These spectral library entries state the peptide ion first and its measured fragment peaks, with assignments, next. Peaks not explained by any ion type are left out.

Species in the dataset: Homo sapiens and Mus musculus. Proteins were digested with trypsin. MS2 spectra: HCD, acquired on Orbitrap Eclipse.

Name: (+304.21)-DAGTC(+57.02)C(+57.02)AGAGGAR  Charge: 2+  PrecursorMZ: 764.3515
158.092,54 <y(1)-NH3>;
175.119,176 <y(1)>;
186.087,17 <int(GAG)>;
229.129,43 <y(2)-NH3>;
286.151,42 <y(3)-NH3>;
289.097,35 <int(C(+57.02)AG)>;
303.178,24 <y(3)>;
305.215,21 <whole tag>;
321.069,26 <int(C(+57.02)C(+57.02))>;
343.173,56 <y(4)-NH3>;
360.134,22 <int(C(+57.02)AGA)>;
360.199,54 <y(4)>;
392.106,22 <int(C(+57.02)C(+57.02)A)>;
414.210,18 <y(5)-NH3>;
420.241,176 <b(1)>;
431.236,45 <y(5)>;
449.127,21 <int(C(+57.02)C(+57.02)AG)>;
471.231,41 <y(6)-NH3>;
488.258,76 <y(6)>;
491.279,42 <b(2)>;
542.268,17 <y(7)-NH3>;
548.300,42 <b(3)>;
559.295,90 <y(7)>;
631.337,18 <b(4)-H2O>;
649.348,56 <b(4)>;
702.299,27 <y(8)-NH3>;
719.325,81 <y(8)>;
755.346,17 <precursor-H2O++>;
781.383,20 <a(5)>;
809.378,46 <b(5)>;
862.329,17 <y(9)-NH3>;
879.355,63 <y(9)>;
941.413,32 <a(6)>;
969.408,39 <b(6)>;
980.401,40 <y(10)>;
1037.423,112 <y(11)>;
1040.445,26 <b(7)>;
1090.451,45 <y(12)-H2O>;
1091.435,36 <y(12)-NH3>;
1097.466,38 <b(8)>;
1108.461,1000 <y(12)>;
1168.503,18 <b(9)>
Posterior probability: 0.99

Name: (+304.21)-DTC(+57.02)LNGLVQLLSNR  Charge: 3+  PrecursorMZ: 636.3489
158.092,119 <y(1)-NH3>;
172.072,87 <int(NG)>;
175.119,303 <y(1)>;
214.155,67 <int(QL-CO)>;
228.134,247 <int(LN)>;
242.150,73 <int(QL)>;
272.135,102 <y(2)-NH3>;
285.156,110 <int(LNG)>;
289.162,77 <y(2)>;
305.214,227 <whole tag>;
341.218,99 <int(LVQ)>;
356.709,98 <y(6)-H2O++>;
359.167,134 <y(3)-NH3>;
376.194,383 <y(3)>;
420.241,342 <b(1)>;
472.251,76 <y(4)-NH3>;
489.278,518 <y(4)>;
503.279,100 <b(2)-H2O>;
521.289,293 <b(2)>;
602.362,531 <y(5)>;
653.325,255 <a(3)>;
663.309,71 <b(3)-H2O>;
681.319,1000 <b(3)>;
712.409,132 <y(6)-H2O>;
713.394,265 <y(6)-NH3>;
730.420,811 <y(6)>;
766.407,161 <a(4)>;
794.403,369 <b(4)>;
812.462,53 <y(7)-NH3>;
829.488,847 <y(7)>;
908.445,178 <b(5)>;
942.572,99 <y(8)>;
947.456,99 <b(6)-H2O>;
965.467,690 <b(6)>;
999.593,240 <y(9)>;
1050.554,66 <a(7)>;
1061.528,133 <b(7)-NH3>;
1078.551,105 <b(7)>;
1113.635,158 <y(10)>
Posterior probability: 0.99

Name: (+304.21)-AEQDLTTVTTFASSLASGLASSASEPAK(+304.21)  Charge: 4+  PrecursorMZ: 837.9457
120.081,153 <imm. F>;
159.076,39 <int(AS)>;
173.128,57 <int(TV-CO)>;
185.092,106 <int(TT-H2O)>;
201.123,99 <int(TV)>;
203.102,39 <int(TT)>;
217.082,36 <int(SE)>;
228.097,81 <int(ASS-H2O)>;
246.109,38 <int(ASS)>;
258.145,43 <int(SGL)>;
305.214,96 <whole tag>;
310.208,128 <y(3)++>;
329.182,41 <int(LASG)>;
376.252,140 <b(1)>;
451.320,437 <y(1)>;
505.294,166 <b(2)>;
522.357,230 <y(2)>;
619.410,1000 <y(3)>;
633.354,88 <b(3)>;
730.444,43 <y(4)-H2O>;
748.379,756 <b(4)>;
835.484,126 <y(5)>;
861.462,291 <b(5)>;
906.520,62 <y(6)>;
944.499,111 <b(6)-H2O>;
962.511,176 <b(6)>;
993.549,53 <y(7)>;
1045.549,245 <b(7)-H2O>;
1063.557,103 <b(7)>;
1080.585,98 <y(8)>;
1144.619,98 <b(8)-H2O>;
1151.625,51 <y(9)>;
1162.625,90 <b(8)>
Posterior probability: 0.99